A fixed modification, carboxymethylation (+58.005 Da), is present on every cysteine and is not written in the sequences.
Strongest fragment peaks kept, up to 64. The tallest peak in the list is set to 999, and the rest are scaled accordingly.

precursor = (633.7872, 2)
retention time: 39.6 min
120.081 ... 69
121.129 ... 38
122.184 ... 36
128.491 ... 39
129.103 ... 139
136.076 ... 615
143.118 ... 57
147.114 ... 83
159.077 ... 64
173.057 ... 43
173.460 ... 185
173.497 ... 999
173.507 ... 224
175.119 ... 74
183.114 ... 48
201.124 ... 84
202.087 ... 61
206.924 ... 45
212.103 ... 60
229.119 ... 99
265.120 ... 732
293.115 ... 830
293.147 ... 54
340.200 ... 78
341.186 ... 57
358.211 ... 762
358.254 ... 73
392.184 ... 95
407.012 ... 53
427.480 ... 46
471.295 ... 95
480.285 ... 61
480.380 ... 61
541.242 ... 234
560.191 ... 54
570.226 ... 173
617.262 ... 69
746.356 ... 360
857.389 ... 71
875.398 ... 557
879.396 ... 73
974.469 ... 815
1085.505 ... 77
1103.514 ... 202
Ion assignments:
y1-H2O: 129.103
imm Y: 136.076
y1: 147.114
EV-CO internal: 201.124
PN internal: 212.103
EV internal: 229.119
a2: 265.120
b2: 293.115
y3-H2O: 340.200
y3-NH3: 341.186
y3: 358.211
b3: 392.184
y4: 471.295
b5-H2O: 617.262
y6: 746.356
y7-H2O: 857.389
y7: 875.398
y8: 974.469
y9-H2O: 1085.505
y9: 1103.514
ID: YEVENCLPNK
ID confidence: very high, 99%
Neutral mass: 1265.560 Da
Residues whose order the peaks leave open: N5-C6, P8-N9

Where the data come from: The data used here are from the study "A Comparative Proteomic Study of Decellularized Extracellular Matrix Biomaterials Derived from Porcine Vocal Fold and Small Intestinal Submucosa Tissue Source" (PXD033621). Taxon: Sus scrofa. Enzyme used for proteolysis: trypsin. Acquisition instrument: Orbitrap Fusion.